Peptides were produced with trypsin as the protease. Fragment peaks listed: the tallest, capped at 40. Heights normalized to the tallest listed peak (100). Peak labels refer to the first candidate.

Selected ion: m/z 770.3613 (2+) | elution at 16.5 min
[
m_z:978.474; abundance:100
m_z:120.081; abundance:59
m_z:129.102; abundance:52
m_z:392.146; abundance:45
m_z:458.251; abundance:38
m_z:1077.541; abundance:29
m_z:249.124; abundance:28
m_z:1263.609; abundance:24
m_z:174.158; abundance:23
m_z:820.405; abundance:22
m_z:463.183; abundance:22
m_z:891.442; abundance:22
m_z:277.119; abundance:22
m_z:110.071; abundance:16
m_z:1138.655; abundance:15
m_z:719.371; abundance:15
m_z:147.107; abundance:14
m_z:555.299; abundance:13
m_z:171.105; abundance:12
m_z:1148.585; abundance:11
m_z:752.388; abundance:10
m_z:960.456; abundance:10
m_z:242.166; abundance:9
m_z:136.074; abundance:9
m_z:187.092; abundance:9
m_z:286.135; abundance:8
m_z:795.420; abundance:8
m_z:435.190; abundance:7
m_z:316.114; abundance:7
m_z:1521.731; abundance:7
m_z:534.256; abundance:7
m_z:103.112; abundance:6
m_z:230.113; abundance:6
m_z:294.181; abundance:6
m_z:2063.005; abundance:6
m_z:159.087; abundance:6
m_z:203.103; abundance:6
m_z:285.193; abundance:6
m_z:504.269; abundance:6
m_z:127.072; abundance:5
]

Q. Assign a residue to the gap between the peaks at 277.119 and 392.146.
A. The gap equals 115.027 and corresponds to aspartate (D), which has a residue mass of 115.027.

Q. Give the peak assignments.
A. 120.081 [imm(F)] | 129.102 [y1-H2O] | 249.124 [a2] | 277.119 [b2] | 316.114 [EDA internal] | 392.146 [b3] | 435.190 [a4] | 463.183 [b4] | 504.269 [y4] | 820.405 [y7] | 891.442 [y8] | 978.474 [y9] | 1077.541 [y10] | 1148.585 [y11] | 1263.609 [y12]

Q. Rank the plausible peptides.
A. {"FEDAVSATSQDEIK": "99%"}